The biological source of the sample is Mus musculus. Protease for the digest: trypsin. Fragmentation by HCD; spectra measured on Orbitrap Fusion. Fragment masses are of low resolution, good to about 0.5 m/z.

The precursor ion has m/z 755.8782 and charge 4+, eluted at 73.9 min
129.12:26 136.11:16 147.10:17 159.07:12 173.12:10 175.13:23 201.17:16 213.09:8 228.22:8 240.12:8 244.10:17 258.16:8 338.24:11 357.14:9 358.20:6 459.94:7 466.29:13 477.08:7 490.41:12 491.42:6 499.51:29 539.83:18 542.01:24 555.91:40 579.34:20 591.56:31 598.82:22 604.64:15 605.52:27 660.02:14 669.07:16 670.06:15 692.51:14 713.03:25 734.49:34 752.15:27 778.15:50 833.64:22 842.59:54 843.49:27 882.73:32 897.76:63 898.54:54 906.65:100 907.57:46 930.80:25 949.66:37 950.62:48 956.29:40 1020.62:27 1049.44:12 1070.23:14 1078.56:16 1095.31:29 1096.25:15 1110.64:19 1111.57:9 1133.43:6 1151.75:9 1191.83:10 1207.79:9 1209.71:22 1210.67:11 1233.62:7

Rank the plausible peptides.
SSSIHKLEDLVQESMEEKEELLQYR - 0.99

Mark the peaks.
906.65 → y14++
842.59 → y13++
778.15 → y12++
950.62 → y7
555.91 → b10++
956.29 → y15++
949.66 → y23+++ or b24+++
882.73 → b8
499.51 → b9++
605.52 → b11++ or b16+++
175.13 → y1 or b2
1209.71 → b11
579.34 → y4
1110.64 → b10
539.83 → y8++
244.10 → b3-H2O
147.10 → a2
669.07 → y10++
136.11 → imm. Y
1078.56 → y8
692.51 → y5
1070.23 → y17++
466.29 → y3
338.24 → y2
1210.67 → b11 iso1
1111.57 → b10 iso1
1207.79 → y9

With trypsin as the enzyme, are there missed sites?
2 left uncut: after K6 and K18.

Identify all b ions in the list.
b8, b9, b10 and b11.

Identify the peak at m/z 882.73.
The ion b8 gives the peak at m/z 882.73; it corresponds to the first 8 residues (SSSIHKLE), charge 1+.